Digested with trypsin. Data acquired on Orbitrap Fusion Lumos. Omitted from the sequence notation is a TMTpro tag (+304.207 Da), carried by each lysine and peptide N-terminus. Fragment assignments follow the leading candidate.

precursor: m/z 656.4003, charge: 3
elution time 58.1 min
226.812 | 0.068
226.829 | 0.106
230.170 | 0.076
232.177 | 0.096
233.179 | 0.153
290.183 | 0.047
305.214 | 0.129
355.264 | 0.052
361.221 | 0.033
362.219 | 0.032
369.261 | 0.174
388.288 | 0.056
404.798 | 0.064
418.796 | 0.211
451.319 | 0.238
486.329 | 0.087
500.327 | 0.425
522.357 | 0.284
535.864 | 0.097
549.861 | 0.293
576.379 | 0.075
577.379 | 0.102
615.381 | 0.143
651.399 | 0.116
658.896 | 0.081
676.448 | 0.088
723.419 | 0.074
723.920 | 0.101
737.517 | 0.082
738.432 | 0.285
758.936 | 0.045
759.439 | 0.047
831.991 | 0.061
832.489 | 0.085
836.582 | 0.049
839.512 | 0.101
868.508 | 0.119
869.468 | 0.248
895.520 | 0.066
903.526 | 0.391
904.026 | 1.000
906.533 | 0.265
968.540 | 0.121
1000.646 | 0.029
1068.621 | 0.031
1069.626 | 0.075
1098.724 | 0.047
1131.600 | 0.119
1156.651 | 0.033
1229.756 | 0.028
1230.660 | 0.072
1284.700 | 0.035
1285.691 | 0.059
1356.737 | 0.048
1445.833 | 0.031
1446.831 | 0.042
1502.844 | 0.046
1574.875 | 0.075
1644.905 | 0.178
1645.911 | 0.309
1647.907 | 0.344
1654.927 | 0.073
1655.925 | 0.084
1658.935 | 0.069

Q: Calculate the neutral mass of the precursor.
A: Taking the proton mass 1.00728 off the m/z and then multiplying by 3 gives 1966.179 Da.

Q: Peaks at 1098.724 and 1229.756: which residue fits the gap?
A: Measured gap 131.032 versus residue mass 131.040: a match to methionine (M).

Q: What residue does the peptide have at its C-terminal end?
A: Residue: lysine (K).

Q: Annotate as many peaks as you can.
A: 451.319 [y1+ +K]; 522.357 [y2+ +A]; 651.399 [y3+ +E]; 738.432 [y4+ +S]; 869.468 [y5+ +M]; 968.540 [y6+ +V]; 1131.600 [y7+ +Y]; 1230.660 [y8+ +V]; 737.517 [b1+ +K]; 369.261 [b1++]; 836.582 [b2+ +V]; 418.796 [b2++]; 500.327 [b3++ +Y]; 1098.724 [b4+ +V]; 549.861 [b4++]; 1229.756 [b5+ +M]; 615.381 [b5++]; 658.896 [b6++ +S]; 1445.833 [b7+ +E]; 723.419 [b7++]; 758.936 [b8++ +A]; 305.214 [cleaved tag]; 723.920 [b7++ isotope]; 759.439 [b8++ isotope]; 1446.831 [b7+ isotope]

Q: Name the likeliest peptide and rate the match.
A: KVYVMSEAK
Estimated probability: 99%

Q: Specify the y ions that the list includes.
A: y1, y2, y3, y4, y5, y6, y7 and y8.